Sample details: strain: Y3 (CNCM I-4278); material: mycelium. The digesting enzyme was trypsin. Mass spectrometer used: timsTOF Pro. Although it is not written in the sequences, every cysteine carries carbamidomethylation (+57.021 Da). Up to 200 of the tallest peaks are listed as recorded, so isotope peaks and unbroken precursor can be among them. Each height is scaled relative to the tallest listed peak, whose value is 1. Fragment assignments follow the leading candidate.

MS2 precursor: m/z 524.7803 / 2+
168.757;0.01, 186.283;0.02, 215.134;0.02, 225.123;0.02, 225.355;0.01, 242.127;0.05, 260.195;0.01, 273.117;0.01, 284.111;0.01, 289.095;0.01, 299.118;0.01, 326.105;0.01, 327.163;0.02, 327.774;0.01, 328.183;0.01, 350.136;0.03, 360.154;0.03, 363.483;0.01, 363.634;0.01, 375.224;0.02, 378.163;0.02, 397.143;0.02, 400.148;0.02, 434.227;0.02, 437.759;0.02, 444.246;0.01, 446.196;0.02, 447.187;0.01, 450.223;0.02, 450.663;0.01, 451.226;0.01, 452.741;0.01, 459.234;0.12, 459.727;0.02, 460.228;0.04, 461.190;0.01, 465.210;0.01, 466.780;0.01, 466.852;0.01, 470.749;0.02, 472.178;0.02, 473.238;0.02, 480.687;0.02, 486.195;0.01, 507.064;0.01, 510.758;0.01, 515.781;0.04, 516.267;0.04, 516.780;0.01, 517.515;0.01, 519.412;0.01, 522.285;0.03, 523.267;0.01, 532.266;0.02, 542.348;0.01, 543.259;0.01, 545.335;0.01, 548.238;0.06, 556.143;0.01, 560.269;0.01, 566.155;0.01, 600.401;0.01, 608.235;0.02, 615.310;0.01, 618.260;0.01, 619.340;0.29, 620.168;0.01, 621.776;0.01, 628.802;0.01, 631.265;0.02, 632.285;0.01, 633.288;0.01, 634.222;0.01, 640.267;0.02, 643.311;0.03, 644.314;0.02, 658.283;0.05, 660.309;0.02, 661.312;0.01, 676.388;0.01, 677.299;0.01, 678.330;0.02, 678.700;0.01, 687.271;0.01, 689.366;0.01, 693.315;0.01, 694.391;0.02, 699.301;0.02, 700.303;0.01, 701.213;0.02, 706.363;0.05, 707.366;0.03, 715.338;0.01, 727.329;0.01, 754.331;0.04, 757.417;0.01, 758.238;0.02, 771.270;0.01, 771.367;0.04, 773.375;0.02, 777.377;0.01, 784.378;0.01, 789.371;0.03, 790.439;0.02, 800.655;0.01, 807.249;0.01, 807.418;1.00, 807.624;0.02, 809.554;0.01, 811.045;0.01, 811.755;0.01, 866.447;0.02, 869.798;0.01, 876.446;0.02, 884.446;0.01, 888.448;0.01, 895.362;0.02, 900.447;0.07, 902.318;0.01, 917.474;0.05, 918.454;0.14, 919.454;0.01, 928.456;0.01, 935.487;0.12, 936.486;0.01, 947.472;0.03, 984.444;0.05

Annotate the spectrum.
260.195 y2 +LK, 375.224 y3 +D, 522.285 y4 +F, 619.340 y5 +P, 706.363 y6 +S, 807.418 y7 +T, 935.487 y8 +Q, 789.371 b7, 917.474 y8-18, 918.454 y8-17, 459.234 y8-18^2, 459.727 y8-17^2, 225.123 b2-17, 771.367 b7-18, 884.446 b8-18, 515.781 prec-18^2, 516.267 prec-17^2, 360.154 int PFD, 447.187 int SPFD, 473.238 int PFDL, 707.366 y6 iso1, 919.454 y8-17 iso1, 936.486 y8 iso1

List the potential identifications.
1. IQTSPFDLK, secure

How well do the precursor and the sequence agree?
The error is -13.4 ppm, given a calculated m/z of 524.7873.

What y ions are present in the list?
y2, y3, y4, y5, y6, y7 and y8.

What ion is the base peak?
Ion: y7. m/z: 807.418. Corresponds to the last 7 residues (TSPFDLK), charge 1+.